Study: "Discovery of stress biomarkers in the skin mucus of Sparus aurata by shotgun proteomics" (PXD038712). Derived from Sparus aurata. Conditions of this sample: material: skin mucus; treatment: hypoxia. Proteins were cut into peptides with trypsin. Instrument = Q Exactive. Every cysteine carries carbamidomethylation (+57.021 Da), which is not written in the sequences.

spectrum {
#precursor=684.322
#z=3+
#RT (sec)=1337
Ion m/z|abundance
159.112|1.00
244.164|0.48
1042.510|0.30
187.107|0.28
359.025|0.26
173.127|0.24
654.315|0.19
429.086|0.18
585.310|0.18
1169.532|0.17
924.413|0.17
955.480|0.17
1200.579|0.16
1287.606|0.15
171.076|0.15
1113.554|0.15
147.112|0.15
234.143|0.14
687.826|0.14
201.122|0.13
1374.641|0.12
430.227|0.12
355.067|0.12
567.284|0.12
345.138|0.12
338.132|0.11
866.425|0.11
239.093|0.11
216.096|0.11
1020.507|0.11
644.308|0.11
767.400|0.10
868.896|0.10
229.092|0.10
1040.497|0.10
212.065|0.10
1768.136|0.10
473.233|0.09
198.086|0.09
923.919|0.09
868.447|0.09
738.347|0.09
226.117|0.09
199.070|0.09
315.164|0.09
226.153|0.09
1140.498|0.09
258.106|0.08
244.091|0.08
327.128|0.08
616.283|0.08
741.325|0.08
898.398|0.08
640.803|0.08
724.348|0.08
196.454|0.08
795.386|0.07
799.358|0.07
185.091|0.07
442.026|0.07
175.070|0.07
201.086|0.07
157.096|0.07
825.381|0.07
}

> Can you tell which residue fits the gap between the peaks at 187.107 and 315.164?
Gap of 128.057 observed, consistent with residue mass 128.059 for glutamine (Q).

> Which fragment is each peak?
147.112 (y1 +K) | 244.164 (y2 +P) | 430.227 (y4 +GE) | 567.284 (y5 +H) | 654.315 (y6 +S) | 767.400 (y7 +L) | 868.447 (y8 +T) | 955.480 (y9 +S) | 1042.510 (y10 +S) | 1113.554 (y11 +A) | 1200.579 (y12 +S) | 1287.606 (y13 +S) | 644.308 (y13(2+)) | 1374.641 (y14 +S) | 687.826 (y14(2+)) | 738.347 (y15(2+) +T) | 825.381 (y17(2+) +SS) | 868.896 (y18(2+) +S) | 187.107 (b2 +SV) | 315.164 (b3 +Q) | 226.153 (y2-18) | 923.919 (y19-18(2+)) | 924.413 (y19-17(2+)) | 159.112 (a2) | 173.127 (int. LS-28) | 175.070 (int. SS) | 198.086 (int. QS-18) | 201.122 (int. LS) | 216.096 (int. QS)

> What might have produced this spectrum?
SVQSSSTSSSASSTLSHGEPK
Reliability: 99%
Alternatives: n/a

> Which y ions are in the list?
y1, y2, y4, y5, y6, y7, y8, y9, y10, y11, y12, y13, y14, y15, y17 and y18.

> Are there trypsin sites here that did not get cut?
No site was missed.